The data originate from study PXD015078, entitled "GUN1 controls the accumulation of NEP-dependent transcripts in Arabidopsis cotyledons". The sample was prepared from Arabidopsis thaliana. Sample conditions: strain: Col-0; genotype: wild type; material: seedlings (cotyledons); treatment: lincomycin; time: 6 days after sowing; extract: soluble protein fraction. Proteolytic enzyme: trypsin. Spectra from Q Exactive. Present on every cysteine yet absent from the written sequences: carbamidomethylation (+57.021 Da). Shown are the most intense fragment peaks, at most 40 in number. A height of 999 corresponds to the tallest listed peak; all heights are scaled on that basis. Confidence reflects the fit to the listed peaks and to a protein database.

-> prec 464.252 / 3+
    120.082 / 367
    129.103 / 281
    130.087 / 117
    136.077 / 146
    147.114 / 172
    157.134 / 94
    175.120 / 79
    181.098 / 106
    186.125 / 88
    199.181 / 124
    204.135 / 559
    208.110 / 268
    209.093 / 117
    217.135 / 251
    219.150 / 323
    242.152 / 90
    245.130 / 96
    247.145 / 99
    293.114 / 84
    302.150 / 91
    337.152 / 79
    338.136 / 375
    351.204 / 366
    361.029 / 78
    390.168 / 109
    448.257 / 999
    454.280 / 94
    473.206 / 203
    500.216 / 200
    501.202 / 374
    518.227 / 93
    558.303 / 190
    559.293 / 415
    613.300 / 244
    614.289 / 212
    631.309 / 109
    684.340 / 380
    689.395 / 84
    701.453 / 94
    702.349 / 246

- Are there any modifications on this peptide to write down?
  None to report.

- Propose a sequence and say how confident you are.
  QPEYLAIQPFGK
ID confidence: 99%

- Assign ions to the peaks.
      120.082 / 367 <immonium F>
    129.103 / 281 <y1-H2O>
    130.087 / 117 <y1-NH3>
    136.077 / 146 <immonium Y>
    147.114 / 172 <y1>
    157.134 / 94 <unknown>
    175.120 / 79 <unknown>
    181.098 / 106 <unknown>
    186.125 / 88 <y2-H2O>
    199.181 / 124 <unknown>
    204.135 / 559 <y2>
    208.110 / 268 <b2-H2O>
    209.093 / 117 <b2-NH3>
    217.135 / 251 <internal PF-CO>
    219.150 / 323 <unknown>
    242.152 / 90 <internal IQ>
    245.130 / 96 <internal PF>
    247.145 / 99 <unknown>
    293.114 / 84 <internal EY>
    302.150 / 91 <internal PFG>
    337.152 / 79 <b3-H2O>
    338.136 / 375 <b3-NH3>
    351.204 / 366 <y3>
    361.029 / 78 <unknown>
    390.168 / 109 <internal PEY>
    448.257 / 999 <y4>
    454.280 / 94 <unknown>
    473.206 / 203 <unknown>
    500.216 / 200 <b4-H2O>
    501.202 / 374 <b4-NH3>
    518.227 / 93 <b4>
    558.303 / 190 <unknown>
    559.293 / 415 <y5-NH3>
    613.300 / 244 <b5-H2O>
    614.289 / 212 <b5-NH3>
    631.309 / 109 <b5>
    684.340 / 380 <b6-H2O>
    689.395 / 84 <y6>
    701.453 / 94 <unknown>
    702.349 / 246 <b6>

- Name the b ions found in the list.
  b4, b5 and b6.

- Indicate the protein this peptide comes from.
  Glutathione S-transferase F10 (GSTF10, P42761), residues 41 to 52 (other genes whose proteins hold it: 1).

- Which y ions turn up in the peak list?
  y1, y2, y3, y4 and y6.